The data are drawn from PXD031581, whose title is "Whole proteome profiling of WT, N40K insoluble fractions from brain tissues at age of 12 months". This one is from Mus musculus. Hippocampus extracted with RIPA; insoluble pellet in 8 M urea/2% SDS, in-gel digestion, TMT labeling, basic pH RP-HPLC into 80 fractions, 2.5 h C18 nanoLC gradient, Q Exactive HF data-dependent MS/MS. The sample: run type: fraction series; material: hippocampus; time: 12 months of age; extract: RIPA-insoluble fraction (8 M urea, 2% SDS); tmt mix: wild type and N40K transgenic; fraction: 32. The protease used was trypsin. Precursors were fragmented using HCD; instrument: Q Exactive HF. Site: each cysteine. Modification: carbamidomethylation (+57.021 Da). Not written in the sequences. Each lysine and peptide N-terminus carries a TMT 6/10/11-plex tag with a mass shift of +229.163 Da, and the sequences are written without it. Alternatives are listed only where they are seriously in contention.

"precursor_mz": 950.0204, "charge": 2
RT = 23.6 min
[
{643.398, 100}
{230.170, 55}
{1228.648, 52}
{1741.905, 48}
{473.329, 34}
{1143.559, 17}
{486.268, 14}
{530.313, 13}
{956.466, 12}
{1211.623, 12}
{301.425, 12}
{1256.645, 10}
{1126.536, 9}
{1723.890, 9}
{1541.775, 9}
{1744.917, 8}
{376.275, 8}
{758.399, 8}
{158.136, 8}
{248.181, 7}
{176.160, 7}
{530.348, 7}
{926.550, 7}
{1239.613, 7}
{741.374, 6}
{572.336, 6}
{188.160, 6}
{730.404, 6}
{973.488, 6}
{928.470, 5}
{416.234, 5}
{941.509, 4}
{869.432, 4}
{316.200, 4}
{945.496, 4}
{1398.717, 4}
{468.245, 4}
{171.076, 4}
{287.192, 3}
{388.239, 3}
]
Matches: {"GERGEAGSP(ox)GIP(ox)GPK": "likely"}
Measured neutral mass: 1898.026 Da
Identified fragments: 171.076: internal-P(ox)G, 230.170: cleaved tag, 287.192: b1, 376.275: y1, 388.239: a2, 416.234: b2, 473.329: y2, 530.348: y3, 572.336: b3, 643.398: y4, 730.404: a5, 741.374: b5-NH3, 758.399: b5, 869.432: b7-NH3, 926.550: y7, 941.509: parent-NH3(2+), 945.496: a8, 956.466: b8-NH3, 973.488: b8, 1126.536: b10-NH3, 1143.559: b10, 1228.648: a11, 1239.613: b11-NH3, 1256.645: b11